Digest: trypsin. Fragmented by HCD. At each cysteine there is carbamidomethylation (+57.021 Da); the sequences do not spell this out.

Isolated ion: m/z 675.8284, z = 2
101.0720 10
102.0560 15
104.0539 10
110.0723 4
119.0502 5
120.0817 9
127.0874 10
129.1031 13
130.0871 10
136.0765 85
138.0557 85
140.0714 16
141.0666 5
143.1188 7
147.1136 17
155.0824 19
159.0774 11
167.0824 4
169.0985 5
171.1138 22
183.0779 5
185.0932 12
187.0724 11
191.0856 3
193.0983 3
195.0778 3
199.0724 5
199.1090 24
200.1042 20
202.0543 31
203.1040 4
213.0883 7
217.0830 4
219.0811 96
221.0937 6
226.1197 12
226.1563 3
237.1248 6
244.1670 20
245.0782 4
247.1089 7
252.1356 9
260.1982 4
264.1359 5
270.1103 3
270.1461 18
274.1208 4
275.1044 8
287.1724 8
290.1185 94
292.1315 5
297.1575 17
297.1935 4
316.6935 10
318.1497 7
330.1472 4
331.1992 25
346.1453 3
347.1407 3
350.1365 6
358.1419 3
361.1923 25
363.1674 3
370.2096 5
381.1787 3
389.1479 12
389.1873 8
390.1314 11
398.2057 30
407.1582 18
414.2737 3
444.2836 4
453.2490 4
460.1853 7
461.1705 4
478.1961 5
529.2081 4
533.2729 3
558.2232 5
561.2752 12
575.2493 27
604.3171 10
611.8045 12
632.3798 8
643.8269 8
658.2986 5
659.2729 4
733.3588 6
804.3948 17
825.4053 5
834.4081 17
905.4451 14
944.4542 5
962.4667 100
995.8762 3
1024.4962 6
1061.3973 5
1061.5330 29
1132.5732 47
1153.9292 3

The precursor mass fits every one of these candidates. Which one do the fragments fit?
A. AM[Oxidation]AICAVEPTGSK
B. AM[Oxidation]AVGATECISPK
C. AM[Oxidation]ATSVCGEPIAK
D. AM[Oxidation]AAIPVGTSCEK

AM[Oxidation]AVGATECISPK, listed as B. The b and y ions that match come to 5 for A, 14 for B, 6 for C and 5 for D.

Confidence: confident, 99%
Peaks accounted for:
m/z 147.1136: y1
m/z 244.1670: y2
m/z 331.1992: y3
m/z 444.2836: y4
m/z 604.3171: y5
m/z 733.3588: y6
m/z 834.4081: y7
m/z 905.4451: y8
m/z 962.4667: y9
m/z 1061.5330: y10
m/z 1132.5732: y11
m/z 219.0811: b2
m/z 290.1185: b3
m/z 389.1873: b4
m/z 129.1031: y1-18
m/z 130.0871: y1-17
m/z 226.1563: y2-18
m/z 944.4542: y9-18
m/z 155.0824: b2-64
m/z 226.1197: b3-64
m/z 453.2490: b6-64
m/z 191.0856: a2
m/z 361.1923: a4
m/z 643.8269: parent-64(2+)
m/z 318.1497: int. M[Oxidation]AV
m/z 102.0560: immonium E
m/z 104.0539: immonium M